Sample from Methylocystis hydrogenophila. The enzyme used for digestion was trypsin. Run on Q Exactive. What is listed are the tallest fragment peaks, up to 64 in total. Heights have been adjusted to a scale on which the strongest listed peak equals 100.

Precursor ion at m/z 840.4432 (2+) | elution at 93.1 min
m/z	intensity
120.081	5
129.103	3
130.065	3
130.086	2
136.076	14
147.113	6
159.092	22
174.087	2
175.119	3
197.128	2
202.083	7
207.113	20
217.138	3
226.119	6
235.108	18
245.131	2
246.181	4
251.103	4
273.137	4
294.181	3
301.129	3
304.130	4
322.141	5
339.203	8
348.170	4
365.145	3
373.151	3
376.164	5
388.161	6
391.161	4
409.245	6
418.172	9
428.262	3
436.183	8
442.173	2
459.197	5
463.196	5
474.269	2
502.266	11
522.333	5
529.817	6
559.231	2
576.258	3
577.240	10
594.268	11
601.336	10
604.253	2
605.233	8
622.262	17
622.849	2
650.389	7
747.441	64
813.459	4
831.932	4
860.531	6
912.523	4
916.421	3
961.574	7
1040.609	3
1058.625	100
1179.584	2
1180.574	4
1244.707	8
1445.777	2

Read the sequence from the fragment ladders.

From precursor m/z 840.4432 and charge 2+, the neutral mass comes to 1678.872 Da.

y ladder as read from the C-terminus, with water plus a proton (19.018) as the base:
y1 147.113: +128.095 = K
y2 246.181: +99.068 = V
y3 409.245: +163.064 = Y
y4 522.333: +113.088 = L/I
y5 650.389: +128.056 = Q
y6 747.441: +97.052 = P
y7 860.531: +113.090 = L/I
y8 961.574: +101.043 = T
y9 1058.625: +97.051 = P
y10 1244.707: +186.082 = W
y12 1445.777: +201.070 = a gap (could be N + S, in either order)
The last y ion falls 234.10 short of MH+, which corresponds to a gap (could be A + Y, or F + S, or H + P, in either order)

The b ions, taken from the N-terminus, build up from a proton (1.007):
b2 235.108: +234.101 = a gap (could be A + Y, or F + S, or H + P, in either order)
b3 322.141: +87.033 = S
b4 436.183: +114.042 = N
b5 622.262: +186.079 = W

Partial sequence: [234.101 Da]SNWPTLPQLYVK. Mass does not tell L from I, so L stands for either.

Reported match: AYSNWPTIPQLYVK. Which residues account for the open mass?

Gap 234.101 -> AY (234.100)
Its calculated mass is 1678.872 Da, and the precursor gives 1678.872.

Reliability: 0.99
Peak identities: 129.10 y1-H2O; 130.09 y1-NH3; 136.08 immonium Y; 147.11 y1; 159.09 immonium W; 174.09 SN-CO internal; 202.08 SN internal; 207.11 a2; 226.12 PQ internal; 235.11 b2; 246.18 y2; 251.10 YS internal; 273.14 NW-CO internal; 301.13 NW internal; 304.13 b3-H2O; 322.14 b3; 339.20 IPQ internal; 365.15 YSN internal; 388.16 SNW internal; 409.25 y3; 418.17 b4-H2O; 436.18 b4; 502.27 PQLY internal; 522.33 y4; 529.82 y9++; 594.27 a5; 601.34 PQLYV internal; 604.25 b5-H2O; 605.23 b5-NH3; 622.26 b5; 650.39 y5; 747.44 y6; 831.93 parent-NH3++; 860.53 y7; 916.42 b8-NH3; 961.57 y8; 1040.61 y9-H2O; 1058.63 y9; 1244.71 y10; 1445.78 y12